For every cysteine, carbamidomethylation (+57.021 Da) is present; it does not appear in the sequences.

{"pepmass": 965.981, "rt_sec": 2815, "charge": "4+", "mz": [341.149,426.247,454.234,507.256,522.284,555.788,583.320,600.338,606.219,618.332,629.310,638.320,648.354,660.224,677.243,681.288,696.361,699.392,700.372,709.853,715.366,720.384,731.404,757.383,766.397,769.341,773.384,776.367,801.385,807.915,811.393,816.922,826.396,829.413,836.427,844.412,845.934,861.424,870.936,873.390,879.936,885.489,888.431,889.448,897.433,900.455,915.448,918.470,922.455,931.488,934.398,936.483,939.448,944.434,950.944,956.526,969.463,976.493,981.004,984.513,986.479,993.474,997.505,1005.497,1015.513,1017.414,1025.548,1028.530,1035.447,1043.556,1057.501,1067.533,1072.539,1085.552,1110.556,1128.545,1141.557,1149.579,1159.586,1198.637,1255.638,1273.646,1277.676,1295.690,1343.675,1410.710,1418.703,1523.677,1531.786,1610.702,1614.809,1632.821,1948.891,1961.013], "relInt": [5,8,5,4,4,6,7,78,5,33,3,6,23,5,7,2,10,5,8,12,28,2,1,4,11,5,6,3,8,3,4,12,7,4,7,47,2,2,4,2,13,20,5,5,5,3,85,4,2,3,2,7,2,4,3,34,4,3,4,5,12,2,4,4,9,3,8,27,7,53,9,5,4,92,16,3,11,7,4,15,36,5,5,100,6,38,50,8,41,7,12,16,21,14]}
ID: KGEW(+3.99)LPGLASPDYLTGSLAGDNGFDPLGLAEDPENLK
Confidence in the match: 85%
Modified residues: oxidation to kynurenine on W4 | Formula: C172H262N42O59 | Calculated mass: 3859.8792 Da | Cleavages seen: 20 of 36 | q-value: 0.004 | Protein's organism: Arabidopsis thaliana | Measured neutral mass: 3859.895 Da | Stretches of unproven order: K1-L5, P6-L8, P11-D12, G16-L18, G20-N22, G23-F24, P33-K37
Fragment ions: 1295.690 is y12, 1085.552 is y10, 915.448 is y8, 600.338 is y5, 1043.556 is b10, 1418.703 is b13, 844.412 is y7, 1531.786 is b14, 1410.710 is y13, 1255.638 is b12, 956.526 is b9, 618.332 is b5, 715.366 is y6, 1028.530 is y9, 648.354 is y12++, 885.489 is b8, 1632.821 is b15, 1198.637 is y11, 1961.013 is b19, 879.936 is b17-H2O++, 816.922 is b15++, 1614.809 is y15, 709.853 is b13++, 986.479 is y19++, 766.397 is b14++, 1025.548 is b10-H2O, 836.427 is b16-H2O++, 936.483 is b18-H2O++, 826.396 is y7-H2O, 1277.676 is y12-H2O, 341.149 is internal-PEN, 454.234 is internal-PENL, 897.433 is y8-H2O, 1067.533 is y10-H2O, 981.004 is b19++, 522.284 is b10++, 807.915 is y15++, 950.944 is y18++

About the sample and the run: Sample: Arabidopsis thaliana. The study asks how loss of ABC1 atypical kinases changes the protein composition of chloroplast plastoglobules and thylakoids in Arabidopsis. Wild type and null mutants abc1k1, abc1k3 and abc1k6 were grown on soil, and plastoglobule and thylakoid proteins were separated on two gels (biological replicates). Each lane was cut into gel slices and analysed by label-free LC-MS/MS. Sample details: strain: Col-0; time: 2.5 weeks growth; medium: soil, 16 hour photoperiod. Proteolysis: trypsin. Instrument of acquisition: Q Exactive.